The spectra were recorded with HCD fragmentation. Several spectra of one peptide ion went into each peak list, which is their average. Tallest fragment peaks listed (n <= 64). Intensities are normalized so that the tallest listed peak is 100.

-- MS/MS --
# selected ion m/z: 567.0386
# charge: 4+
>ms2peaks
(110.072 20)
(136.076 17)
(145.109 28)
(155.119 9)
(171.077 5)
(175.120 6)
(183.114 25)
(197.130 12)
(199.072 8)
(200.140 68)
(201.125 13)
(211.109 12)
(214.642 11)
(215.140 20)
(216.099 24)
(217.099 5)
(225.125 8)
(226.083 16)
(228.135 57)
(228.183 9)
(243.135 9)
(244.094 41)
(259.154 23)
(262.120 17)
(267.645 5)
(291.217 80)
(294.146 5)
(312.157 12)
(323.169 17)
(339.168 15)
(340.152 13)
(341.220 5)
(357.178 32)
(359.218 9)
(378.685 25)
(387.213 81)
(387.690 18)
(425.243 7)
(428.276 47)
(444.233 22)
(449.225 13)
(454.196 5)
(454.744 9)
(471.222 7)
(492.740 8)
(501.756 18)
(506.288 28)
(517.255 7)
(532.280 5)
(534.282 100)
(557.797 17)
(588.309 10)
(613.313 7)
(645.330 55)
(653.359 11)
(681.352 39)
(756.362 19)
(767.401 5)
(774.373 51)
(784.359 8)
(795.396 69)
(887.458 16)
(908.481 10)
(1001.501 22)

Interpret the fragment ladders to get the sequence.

The 4+ precursor at m/z 567.0386 corresponds to a neutral mass of 2264.125 Da.

y ladder, read from the C-terminal end, beginning with water plus a proton (19.018):
y1 291.217: +272.199 = K(+144.10)
y2 428.276: +137.059 = H
y ion 588.309: +160.033 = perhaps C + G (order unknown)
y ion 645.330: +57.021 = G
y ion 774.373: +129.043 = E
y ion 887.458: +113.085 = L/I
y ion 1001.501: +114.043 = N
From the final y ion to the full peptide (MH+): 1263.63 = an unresolved gap

b series, N-terminal end first, starting from the mass of a proton (1.007):
b1 259.154: +258.147 = N with the terminal +144.10
b2 387.213: +128.059 = Q
b3 534.282: +147.069 = F
b4 681.352: +147.070 = F
b5 795.396: +114.044 = N
b6 908.481: +113.085 = L/I

b 908.481 plus y 1001.501 differs from the neutral mass plus two protons by 356.16 = an unresolved gap

So far the sequence reads [iTRAQ4plex]-NQFFNL(356.16 Da)NLEG(160.033 Da)HK[iTRAQ4plex], with masses in place of the unread parts. Read L as L or I.

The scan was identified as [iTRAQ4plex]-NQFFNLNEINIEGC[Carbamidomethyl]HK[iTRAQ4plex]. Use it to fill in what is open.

- NEI: calculated 356.170, observed 356.16
- C[Carbamidomethyl]: calculated 160.031, observed 160.033
Total: 2264.125 Da calculated, 2264.125 Da from the precursor.

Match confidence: confident, 99%
Assignments: b3 at 534.28, b2 at 387.21, y1 at 291.22, b5 at 795.40, NL-CO internal at 200.14, NL internal at 228.14, y4 at 645.33, y5 at 774.37, y2 at 428.28, NE internal at 244.09, b4 at 681.35, LNE internal at 357.18, a3 at 506.29, tag ion at 145.11, y5-H2O²⁺ at 378.69, NE-CO internal at 216.10, b1 at 259.15, y6²⁺ at 444.23, y7 at 1001.50, immonium H at 110.07, EI-CO internal at 215.14, y5-H2O at 756.36, y5²⁺ at 387.69, FN internal at 262.12, y4²⁺ at 323.17, y8²⁺ at 557.80, y6 at 887.46, NE-H2O internal at 226.08, LNE-H2O internal at 339.17, y2²⁺ at 214.64, a4 at 653.36, y3 at 588.31, b6 at 908.48, EI internal at 243.14, a2 at 359.22, EI-H2O internal at 225.13, y7-NH3²⁺ at 492.74, b3-NH3 at 517.26, NLNE internal at 471.22, y9-H2O²⁺ at 613.31, INI internal at 341.22, a5 at 767.40, NE-CO internal 13C at 217.10